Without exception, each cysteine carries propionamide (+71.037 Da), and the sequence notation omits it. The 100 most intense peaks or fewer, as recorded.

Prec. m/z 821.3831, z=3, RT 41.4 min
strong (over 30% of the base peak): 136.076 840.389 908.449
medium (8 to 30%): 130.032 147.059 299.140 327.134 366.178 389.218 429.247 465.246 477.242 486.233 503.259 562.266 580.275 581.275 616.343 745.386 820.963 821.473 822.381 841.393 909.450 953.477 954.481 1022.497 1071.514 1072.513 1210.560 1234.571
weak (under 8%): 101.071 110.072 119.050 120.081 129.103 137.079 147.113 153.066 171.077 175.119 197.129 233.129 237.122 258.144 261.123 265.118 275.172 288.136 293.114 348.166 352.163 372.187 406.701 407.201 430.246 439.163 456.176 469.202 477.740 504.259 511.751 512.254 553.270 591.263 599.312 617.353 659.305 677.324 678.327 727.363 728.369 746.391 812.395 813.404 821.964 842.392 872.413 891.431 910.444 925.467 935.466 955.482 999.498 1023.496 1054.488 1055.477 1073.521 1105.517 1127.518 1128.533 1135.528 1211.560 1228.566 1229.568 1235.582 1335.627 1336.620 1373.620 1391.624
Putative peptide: EVHVDPYLCTYYYEINNQK
Conf.: 99%
Other possibilities: none
Modified residues: only the fixed ones; Molecular formula: C112H160N26O35S; Share of listed intensity explained: 77%; Bond coverage: 16 of 18; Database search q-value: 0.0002; Precursor neutral mass: 2461.127 Da; Residues the ladder does not order: E1-H3
Fragment assignments:
- y1, 147.113
- y2, 275.172
- y3, 389.218
- y4, 503.259
- y5, 616.343
- y6, 745.386
- y7, 908.449
- y8, 1071.514
- y9, 1234.571
- y10, 1335.627
- b3, 366.178
- b4, 465.246
- b4++, 233.129
- b5, 580.275
- b6, 677.324
- b7, 840.389
- b8, 953.477
- b8++, 477.242
- b9, 1127.518
- b10, 1228.566
- b11, 1391.624
- y1-H2O, 129.103
- y2-NH3, 258.144
- y3-NH3, 372.187
- y4-NH3, 486.233
- y5-NH3, 599.312
- y6-NH3, 728.369
- y7-NH3, 891.431
- y8-NH3, 1054.488
- b3-H2O, 348.166
- b5-H2O, 562.266
- b8-H2O, 935.466
- b10-H2O, 1210.560
- b11-H2O, 1373.620
- a7, 812.395
- internal-TY-CO, 237.122
- internal-PY, 261.123
- internal-TY, 265.118
- internal-YE, 293.114
- internal-YY-CO, 299.140
- internal-YY, 327.134
- internal-HVD, 352.163
- internal-CTY, 439.163
- internal-YYE, 456.176
- immonium Q, 101.071
- immonium H, 110.072
- immonium Y, 136.076
- immonium Y isotope, 137.079
- b8++ isotope, 477.740
- y4 isotope, 504.259
- b5 isotope, 581.275
- y5 isotope, 617.353
- b6 isotope, 678.327
- y6 isotope, 746.391
- a7 isotope, 813.404
- b7 isotope, 841.393
- b7 2nd isotope, 842.392
- y7 isotope, 909.450
- b8 isotope, 954.481
- b8 2nd isotope, 955.482
- y8 isotope, 1072.513
- y8 2nd isotope, 1073.521
- b10-H2O isotope, 1211.560
- b10 isotope, 1229.568
- y9 isotope, 1235.582
- y10 isotope, 1336.620

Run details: Digestion enzyme: trypsin. Instrument used: Q Exactive.